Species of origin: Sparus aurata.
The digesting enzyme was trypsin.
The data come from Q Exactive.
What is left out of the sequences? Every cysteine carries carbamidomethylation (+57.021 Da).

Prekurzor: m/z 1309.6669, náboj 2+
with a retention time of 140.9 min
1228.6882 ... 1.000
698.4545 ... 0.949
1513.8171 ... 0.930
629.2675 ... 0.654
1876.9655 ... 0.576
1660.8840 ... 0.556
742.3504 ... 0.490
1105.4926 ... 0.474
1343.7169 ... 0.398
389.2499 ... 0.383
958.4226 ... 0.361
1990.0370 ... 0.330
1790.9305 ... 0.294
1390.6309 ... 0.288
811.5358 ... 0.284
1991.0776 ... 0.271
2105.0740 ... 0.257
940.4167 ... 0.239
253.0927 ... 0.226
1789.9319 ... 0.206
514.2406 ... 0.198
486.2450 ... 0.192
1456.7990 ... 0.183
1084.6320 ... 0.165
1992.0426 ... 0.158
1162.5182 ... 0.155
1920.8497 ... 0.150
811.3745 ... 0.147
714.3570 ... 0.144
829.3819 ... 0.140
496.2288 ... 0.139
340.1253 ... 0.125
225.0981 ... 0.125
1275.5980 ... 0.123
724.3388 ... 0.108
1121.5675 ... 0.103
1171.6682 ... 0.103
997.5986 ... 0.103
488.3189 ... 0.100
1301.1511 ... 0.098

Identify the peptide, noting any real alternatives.
AAFSHDLSEFGLDGSSGELPLVTIR
Confidence: strong, 90%

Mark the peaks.
225.10 is internal-SH, 253.09 is internal-HD, 340.13 is internal-SHD, 389.25 is y3+, 486.25 is a5+, 488.32 is y4+, 496.23 is b5-H2O+, 514.24 is b5+, 629.27 is b6+, 698.45 is y6+, 714.36 is a7+, 742.35 is b7+, 811.54 is y7+, 829.38 is b8+, 940.42 is b9-H2O+, 958.42 is b9+, 997.60 is y9+, 1084.63 is y10+, 1105.49 is b10+, 1121.57 is y21++, 1162.52 is b11+, 1171.67 is y11+, 1228.69 is y12+, 1275.60 is b12+, 1301.15 is p-NH3++, 1343.72 is y13+, 1390.63 is b13+, 1456.80 is y14+, 1513.82 is y15+, 1660.88 is y16+, 1789.93 is y17+, 1790.93 is y17+ 13C, 1876.97 is y18+, 1920.85 is b19+, 1990.04 is y19+, 2105.07 is y20+

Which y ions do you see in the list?
y3, y4, y6, y7, y9, y10, y11, y12, y13, y14, y15, y16, y17, y18, y19, y20 and y21.

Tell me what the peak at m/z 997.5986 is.
The signal at m/z 997.5986 is annotated y9+: the last 9 residues (GELPLVTIR), charge 1+.

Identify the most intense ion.
m/z 1228.6882 is due to y12+, that is, the last 12 residues (GSSGELPLVTIR), charge 1+.